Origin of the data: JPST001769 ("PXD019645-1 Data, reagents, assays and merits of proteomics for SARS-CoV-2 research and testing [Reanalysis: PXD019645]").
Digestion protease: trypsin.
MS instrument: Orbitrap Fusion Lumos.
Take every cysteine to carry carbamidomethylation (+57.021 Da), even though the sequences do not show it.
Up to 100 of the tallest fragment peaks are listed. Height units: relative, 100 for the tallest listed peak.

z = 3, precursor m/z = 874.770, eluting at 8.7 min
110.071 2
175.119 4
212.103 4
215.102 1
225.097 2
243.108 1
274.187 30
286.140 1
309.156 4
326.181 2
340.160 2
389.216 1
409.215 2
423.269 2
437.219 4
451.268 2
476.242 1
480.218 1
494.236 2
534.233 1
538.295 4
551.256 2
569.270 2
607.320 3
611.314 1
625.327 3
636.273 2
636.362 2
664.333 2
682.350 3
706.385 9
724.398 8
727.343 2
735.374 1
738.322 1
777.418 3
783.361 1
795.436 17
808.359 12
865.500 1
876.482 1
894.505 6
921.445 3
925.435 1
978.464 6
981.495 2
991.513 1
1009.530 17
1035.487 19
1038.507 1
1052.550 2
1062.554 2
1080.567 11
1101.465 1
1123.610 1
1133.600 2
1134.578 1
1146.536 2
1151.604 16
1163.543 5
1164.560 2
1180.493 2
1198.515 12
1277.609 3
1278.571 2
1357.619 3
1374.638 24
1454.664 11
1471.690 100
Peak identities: [(175.119, "y1"), (274.187, "y2"), (389.216, "y3"), (476.242, "y4"), (636.273, "y5"), (808.359, "y7"), (921.445, "y8"), (978.464, "y9"), (1035.487, "y10"), (1163.543, "y11"), (1374.638, "y13"), (1471.690, "y14"), (451.268, "b4"), (538.295, "b5"), (625.327, "b6"), (724.398, "b7"), (795.436, "b8"), (894.505, "b9"), (1009.530, "b10"), (1080.567, "b11"), (1151.604, "b12"), (1357.619, "y13-NH3"), (1454.664, "y14-NH3"), (727.343, "y14-H2O++"), (607.320, "b6-H2O"), (706.385, "b7-H2O"), (777.418, "b8-H2O"), (876.482, "b9-H2O"), (991.513, "b10-H2O"), (1062.554, "b11-H2O"), (1133.600, "b12-H2O"), (423.269, "a4"), (1123.610, "a12"), (212.103, "internal PN"), (215.102, "internal VD"), (225.097, "internal SH"), (243.108, "internal NQ"), (286.140, "internal AVD"), (309.156, "internal PPN"), (340.160, "internal PNQ"), (494.236, "internal PPNQG"), (551.256, "internal PPNQGG"), (110.071, "imm(H)")]
Proposed sequence: LLSHSSVAVDAAPPNQGGLATCSDVR - firm, 99%
Modified residues: only the fixed ones
Monoisotopic mass: 2621.2868 Da
Explained intensity: 86%
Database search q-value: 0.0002
Stretches of unproven order: L1-H4, P14-N15, A20-T21